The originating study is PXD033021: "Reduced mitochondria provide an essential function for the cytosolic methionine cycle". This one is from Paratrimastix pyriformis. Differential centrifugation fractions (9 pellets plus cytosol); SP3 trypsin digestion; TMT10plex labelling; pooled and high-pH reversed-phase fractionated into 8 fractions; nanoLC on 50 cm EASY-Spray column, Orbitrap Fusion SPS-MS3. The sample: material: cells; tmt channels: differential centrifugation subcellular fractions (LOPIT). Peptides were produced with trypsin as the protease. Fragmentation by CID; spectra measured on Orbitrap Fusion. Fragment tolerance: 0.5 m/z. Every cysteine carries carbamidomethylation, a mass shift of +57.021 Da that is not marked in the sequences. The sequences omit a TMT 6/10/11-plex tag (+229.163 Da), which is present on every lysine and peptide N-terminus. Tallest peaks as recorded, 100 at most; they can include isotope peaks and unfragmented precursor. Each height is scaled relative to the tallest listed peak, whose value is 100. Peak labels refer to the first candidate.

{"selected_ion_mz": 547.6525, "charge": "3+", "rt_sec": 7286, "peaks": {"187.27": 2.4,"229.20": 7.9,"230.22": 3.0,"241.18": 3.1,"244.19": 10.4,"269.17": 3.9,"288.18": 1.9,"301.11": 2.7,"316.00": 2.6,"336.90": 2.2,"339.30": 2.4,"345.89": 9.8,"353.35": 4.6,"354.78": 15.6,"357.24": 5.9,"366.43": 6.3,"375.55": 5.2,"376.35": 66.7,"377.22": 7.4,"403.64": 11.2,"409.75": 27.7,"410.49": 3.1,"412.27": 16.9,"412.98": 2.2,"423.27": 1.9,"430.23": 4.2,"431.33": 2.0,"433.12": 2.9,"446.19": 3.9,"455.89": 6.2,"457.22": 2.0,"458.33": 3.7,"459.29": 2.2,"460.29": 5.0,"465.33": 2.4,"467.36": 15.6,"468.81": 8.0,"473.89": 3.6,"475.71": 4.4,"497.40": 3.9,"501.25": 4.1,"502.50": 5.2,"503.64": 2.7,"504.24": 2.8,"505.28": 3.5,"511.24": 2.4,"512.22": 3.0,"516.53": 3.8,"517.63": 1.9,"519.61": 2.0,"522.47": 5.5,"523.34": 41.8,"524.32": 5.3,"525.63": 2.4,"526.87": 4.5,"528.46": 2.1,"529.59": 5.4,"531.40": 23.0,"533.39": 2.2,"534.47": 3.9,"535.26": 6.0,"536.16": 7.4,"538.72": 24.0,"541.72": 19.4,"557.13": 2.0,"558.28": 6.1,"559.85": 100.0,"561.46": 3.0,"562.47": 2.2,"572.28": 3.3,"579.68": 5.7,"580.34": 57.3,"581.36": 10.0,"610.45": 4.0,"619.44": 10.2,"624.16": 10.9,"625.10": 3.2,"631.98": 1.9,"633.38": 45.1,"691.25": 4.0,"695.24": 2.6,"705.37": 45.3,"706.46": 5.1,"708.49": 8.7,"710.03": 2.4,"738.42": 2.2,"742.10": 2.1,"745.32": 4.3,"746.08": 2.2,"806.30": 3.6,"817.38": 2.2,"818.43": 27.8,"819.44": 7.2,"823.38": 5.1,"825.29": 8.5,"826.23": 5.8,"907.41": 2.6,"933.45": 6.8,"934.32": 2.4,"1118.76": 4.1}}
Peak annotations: y1 376.35 | y2 523.34 | y3 580.34 | y4 708.49 | y4(2+) 354.78 | y5 823.38 | y6(2+) 468.81 | b2 430.23 | b3 501.25 | b4 558.28 | b5 705.37 | b6 818.43 | b6(2+) 409.75 | b7 933.45 | b7(2+) 467.36 | b8(2+) 531.40 | b9(2+) 559.85 | b10(2+) 633.38 | y2-H2O 505.28 | y5(2+) or b2-H2O 412.27 | precursor-H2O(3+) 541.72 | y1 iso1 377.22 | y2 iso1 524.32 | y3 iso1 581.36 | b5 iso1 706.46 | b6 iso1 819.44 | b7 iso1 934.32
Top candidate: TVAGFLDQGFK - 99%
Modifications: only the fixed ones
Calculated mass: 1639.9339 Da
Explained intensity: 65%
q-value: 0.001
Measured neutral mass: 1639.936 Da
Stretches of unproven order: T1-V2